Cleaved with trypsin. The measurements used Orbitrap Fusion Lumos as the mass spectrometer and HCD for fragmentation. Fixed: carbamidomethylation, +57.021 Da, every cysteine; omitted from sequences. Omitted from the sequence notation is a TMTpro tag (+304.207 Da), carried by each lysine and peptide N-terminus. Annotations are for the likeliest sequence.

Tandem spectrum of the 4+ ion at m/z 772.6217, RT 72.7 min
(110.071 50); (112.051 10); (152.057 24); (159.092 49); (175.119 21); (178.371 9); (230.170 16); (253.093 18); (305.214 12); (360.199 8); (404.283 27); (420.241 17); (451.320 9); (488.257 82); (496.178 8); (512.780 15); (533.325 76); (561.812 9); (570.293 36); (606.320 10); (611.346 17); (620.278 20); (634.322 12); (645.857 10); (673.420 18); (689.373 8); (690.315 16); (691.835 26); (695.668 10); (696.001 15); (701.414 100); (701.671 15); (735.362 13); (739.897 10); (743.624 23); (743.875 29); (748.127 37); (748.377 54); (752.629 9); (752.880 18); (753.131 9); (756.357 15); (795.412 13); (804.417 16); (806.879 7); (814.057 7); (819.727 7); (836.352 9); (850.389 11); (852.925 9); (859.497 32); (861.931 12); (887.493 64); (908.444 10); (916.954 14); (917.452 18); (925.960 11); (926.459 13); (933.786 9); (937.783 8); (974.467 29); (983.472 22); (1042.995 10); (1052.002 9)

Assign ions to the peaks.
y1 +R = 175.119, y4 +GGA = 360.199, y6 +GA = 488.257, y8 +SD = 690.315, y9++ +K = 561.812, y10++ +V = 611.346, b1 +V = 404.283, b2 +E = 533.325, b4 +PA = 701.414, b5 +W = 887.493, b6++ +H = 512.780, b7++ +D = 570.293, b8++ +Q = 634.322, b9++ +D = 691.835, b10++ +E = 756.357, b11++ +T = 806.879, b12++ +S = 850.389, y11-H3PO4++ = 645.857, y12-H3PO4++ = 689.373, y13-H3PO4++ = 739.897, y14-H3PO4++ = 804.417, y15-H3PO4++ = 861.931, y16-H3PO4++ = 925.960, y17-H3PO4++ = 983.472, y18-H3PO4++ = 1052.002, a4 = 673.420, a5 = 859.497, parent-H3PO4++++ = 748.127, internal-HD = 253.093, internal-HDQD = 496.178, imm H = 110.071, imm W = 159.092, tag ion = 305.214, parent-H3PO4++++ iso1 = 748.377, y16-H3PO4++ iso1 = 926.459

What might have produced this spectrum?
VEPAWHDQDETSS(ph)VKSDGAGGAR, probability 95%